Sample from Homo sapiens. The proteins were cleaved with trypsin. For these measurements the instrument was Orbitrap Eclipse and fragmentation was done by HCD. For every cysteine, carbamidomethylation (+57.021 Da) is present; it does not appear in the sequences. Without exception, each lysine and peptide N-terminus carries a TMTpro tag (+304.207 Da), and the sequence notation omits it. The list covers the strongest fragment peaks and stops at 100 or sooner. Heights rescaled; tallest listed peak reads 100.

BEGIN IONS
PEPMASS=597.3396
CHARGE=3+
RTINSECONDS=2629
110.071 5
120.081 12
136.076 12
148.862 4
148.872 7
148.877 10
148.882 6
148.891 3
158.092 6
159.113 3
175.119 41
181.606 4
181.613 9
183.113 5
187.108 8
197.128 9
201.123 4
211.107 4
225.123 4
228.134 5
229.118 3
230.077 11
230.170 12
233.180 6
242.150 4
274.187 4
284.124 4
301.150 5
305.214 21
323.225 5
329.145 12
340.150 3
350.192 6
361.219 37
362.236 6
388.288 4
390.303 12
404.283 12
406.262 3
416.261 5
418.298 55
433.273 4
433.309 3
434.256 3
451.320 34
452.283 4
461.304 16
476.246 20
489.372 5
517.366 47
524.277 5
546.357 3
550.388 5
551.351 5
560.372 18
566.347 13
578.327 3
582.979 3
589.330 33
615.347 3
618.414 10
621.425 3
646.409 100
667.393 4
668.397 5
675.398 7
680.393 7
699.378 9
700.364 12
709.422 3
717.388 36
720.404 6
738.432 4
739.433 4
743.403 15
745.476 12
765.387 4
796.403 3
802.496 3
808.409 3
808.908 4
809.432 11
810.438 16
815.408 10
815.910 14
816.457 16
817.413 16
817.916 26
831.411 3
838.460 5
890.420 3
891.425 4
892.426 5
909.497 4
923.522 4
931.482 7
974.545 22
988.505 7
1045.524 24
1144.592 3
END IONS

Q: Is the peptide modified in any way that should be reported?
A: No reportable modification.

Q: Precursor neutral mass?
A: 1788.997 Da, which is the difference m/z − 1.00728 multiplied by 3.

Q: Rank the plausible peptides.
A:
  LVEVGGDVQLDSVR: very high

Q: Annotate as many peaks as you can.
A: y1-17 at 158.092 | int. SV-28 at 159.113 | y1 at 175.119 | int. SV at 187.108 | int. VE-28 at 201.123 | int. VE-18 at 211.107 | int. VQ at 228.134 | int. VE at 229.118 | int. GGD at 230.077 | int. QL at 242.150 | y2 at 274.187 | tag ion at 305.214 | int. VGGD at 329.145 | y6-18^2 at 350.192 | y3 at 361.219 | a1 at 390.303 | b1 at 418.298 | y4 at 476.246 | a2 at 489.372 | b2 at 517.366 | y5 at 589.330 | a3 at 618.414 | b3 at 646.409 | y6-18 at 699.378 | y6-17 at 700.364 | y6 at 717.388 | b4 at 745.476 | b5 at 802.496 | y7 at 816.457 | y8 at 931.482 | b7 at 974.545 | y9 at 988.505 | y10 at 1045.524 | y11 at 1144.592

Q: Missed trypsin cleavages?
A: No.

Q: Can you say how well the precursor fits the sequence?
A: A theoretical m/z of 597.3375 puts the error at +3.5 ppm.

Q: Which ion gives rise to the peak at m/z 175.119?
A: m/z 175.119: y1, the last residue (R), charge 1+.